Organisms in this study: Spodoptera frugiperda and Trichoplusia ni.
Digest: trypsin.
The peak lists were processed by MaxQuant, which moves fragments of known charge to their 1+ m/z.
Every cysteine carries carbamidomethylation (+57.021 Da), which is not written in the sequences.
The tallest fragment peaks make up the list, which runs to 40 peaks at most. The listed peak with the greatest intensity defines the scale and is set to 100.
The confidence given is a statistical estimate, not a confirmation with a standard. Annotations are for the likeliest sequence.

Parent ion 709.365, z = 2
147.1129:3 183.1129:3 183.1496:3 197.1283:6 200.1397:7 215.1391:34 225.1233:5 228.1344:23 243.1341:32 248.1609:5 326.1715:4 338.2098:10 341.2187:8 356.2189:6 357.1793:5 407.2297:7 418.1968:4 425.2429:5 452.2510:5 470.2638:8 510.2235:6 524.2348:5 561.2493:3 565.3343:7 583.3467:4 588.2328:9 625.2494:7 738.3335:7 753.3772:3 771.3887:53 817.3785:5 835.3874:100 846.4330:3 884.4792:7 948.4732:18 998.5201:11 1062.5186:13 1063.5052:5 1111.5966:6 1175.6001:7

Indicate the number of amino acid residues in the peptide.
The peptide is 12 residues long.

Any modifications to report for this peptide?
Reportable modification: yes; oxidation on M9.

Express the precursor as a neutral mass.
Evaluating 2 × (m/z − 1.00728) gives 1416.715 Da.

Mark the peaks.
147.1129: y1
200.1397: int(LN-CO)
215.1391: a2
225.1233: b2-H2O
228.1344: int(LN)
243.1341: b2
248.1609: y2
326.1715: int(PLD)
338.2098: b3-H2O
341.2187: int(LLN)
356.2189: b3
418.1968: y7 2+
452.2510: b4-H2O
470.2638: b4
510.2235: y4
561.2493: y5-CH4SO
565.3343: b5-H2O
583.3467: b5
588.2328: int(PLDM(+15.99)D)
625.2494: y5
738.3335: y6
771.3887: y7-CH4SO
817.3785: y7-H2O
835.3874: y7
884.4792: y8-CH4SO
948.4732: y8
998.5201: y9-CH4SO
1062.5186: y9
1111.5966: y10-CH4SO
1175.6001: y10

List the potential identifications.
ELLNLPLDM(+15.99)DTK (near certain, 99%)

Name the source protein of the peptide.
LOW QUALITY PROTEIN: baculoviral IAP repeat-containing protein 6-like (LOC113492500, A0A7E5VBV7, Trichoplusia ni), residues 1430 to 1441.

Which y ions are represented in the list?
y1, y2, y4, y5, y6, y7, y8, y9 and y10.

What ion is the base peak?
The ion y7 gives the peak at m/z 835.3874; it corresponds to the last 7 residues (PLDMDTK), charge 1+.

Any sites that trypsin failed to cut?
Count: 0.